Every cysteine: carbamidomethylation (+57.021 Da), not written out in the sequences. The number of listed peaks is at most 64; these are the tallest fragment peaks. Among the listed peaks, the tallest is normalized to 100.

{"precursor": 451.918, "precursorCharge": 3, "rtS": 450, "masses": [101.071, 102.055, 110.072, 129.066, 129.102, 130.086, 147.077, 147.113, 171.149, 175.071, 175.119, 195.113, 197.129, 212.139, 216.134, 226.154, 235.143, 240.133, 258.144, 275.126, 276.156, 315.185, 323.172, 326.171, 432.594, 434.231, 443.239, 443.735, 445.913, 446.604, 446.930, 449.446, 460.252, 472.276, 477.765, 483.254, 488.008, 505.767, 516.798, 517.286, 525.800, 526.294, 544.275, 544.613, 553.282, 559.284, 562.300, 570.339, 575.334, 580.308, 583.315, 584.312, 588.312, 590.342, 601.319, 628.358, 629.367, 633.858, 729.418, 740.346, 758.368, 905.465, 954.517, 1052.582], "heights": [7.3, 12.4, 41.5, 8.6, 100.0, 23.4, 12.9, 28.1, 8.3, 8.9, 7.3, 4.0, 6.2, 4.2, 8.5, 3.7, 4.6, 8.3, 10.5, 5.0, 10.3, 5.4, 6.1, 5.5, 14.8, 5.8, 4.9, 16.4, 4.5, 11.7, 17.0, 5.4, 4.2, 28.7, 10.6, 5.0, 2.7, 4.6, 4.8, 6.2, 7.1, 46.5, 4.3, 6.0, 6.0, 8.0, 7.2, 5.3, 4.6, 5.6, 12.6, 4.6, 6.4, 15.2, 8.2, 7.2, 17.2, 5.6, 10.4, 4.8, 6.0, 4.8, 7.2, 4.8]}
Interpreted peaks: y1 147.113, y2 276.156, y4 472.276, y5 601.319, y6 729.418, y8 954.517, y8++ 477.765, y9++ 526.294, y10++ 590.342, y11++ 633.858, b2 175.071, y1-H2O 129.102, y1-NH3 130.086, y2-H2O 258.144, y5-H2O 583.315, y9-H2O++ 517.286, b5-H2O++ 240.133, a2 147.077, prec-H2O+++ 445.913, PPQ internal 323.172, EPV internal 326.171, PQKE internal 483.254, PPQKE internal 580.308, Q immonium 101.071, E immonium 102.055
Match: SSKPPQKEPVEK (near certain, 99%)
PTMs: none
Formula: C59H100N16O20
Monoisotopic mass: 1352.7300 Da
Bond coverage: 9 of 11
Source protein: RE1-silencing transcription factor (REST, Q13127)

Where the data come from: Organism of origin: Homo sapiens. Proteins were digested with trypsin. Method used for fragmentation: HCD.